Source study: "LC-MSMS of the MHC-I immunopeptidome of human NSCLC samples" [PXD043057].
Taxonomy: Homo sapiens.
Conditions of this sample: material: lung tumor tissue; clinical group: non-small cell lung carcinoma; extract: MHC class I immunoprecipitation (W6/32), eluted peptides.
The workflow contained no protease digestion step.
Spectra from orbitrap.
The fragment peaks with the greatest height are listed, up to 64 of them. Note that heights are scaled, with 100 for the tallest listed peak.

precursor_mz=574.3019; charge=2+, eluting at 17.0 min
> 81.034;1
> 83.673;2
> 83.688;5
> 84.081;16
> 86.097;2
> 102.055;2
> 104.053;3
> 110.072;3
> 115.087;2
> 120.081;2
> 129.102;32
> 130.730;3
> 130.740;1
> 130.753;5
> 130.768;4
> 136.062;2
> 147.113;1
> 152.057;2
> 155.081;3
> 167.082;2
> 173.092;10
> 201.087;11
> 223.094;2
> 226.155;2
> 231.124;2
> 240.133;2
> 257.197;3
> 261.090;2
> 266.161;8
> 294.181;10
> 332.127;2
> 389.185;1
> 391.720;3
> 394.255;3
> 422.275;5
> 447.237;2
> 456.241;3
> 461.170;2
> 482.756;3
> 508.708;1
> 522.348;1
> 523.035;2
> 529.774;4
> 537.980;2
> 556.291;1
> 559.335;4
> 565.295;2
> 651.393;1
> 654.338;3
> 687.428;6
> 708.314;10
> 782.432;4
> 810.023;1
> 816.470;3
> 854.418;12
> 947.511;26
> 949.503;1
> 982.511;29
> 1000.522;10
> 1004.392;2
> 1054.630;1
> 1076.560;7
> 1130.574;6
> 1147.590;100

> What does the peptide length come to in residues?
Number of residues: 9.

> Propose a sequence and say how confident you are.
AEMEKHKKF [0.99]

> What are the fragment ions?
* 84.08 = Imm-K-17
* 102.06 = Imm-E
* 104.05 = Imm-M
* 110.07 = Imm-H
* 120.08 = Imm-F
* 173.09 = a2
* 201.09 = b2
* 294.18 = y2
* 332.13 = b3
* 389.19 = int MEK
* 394.26 = int KHK
* 422.28 = y3
* 461.17 = b4
* 482.76 = b8-18(2+)
* 522.35 = int KHKK
* 529.77 = y8-18(2+)
* 559.34 = y4
* 565.30 = parent-18(2+)
* 687.43 = y5
* 708.31 = b6-18
* 816.47 = y6
* 854.42 = b7
* 947.51 = y7
* 982.51 = b8
* 1076.56 = y8
* 1147.59 = parent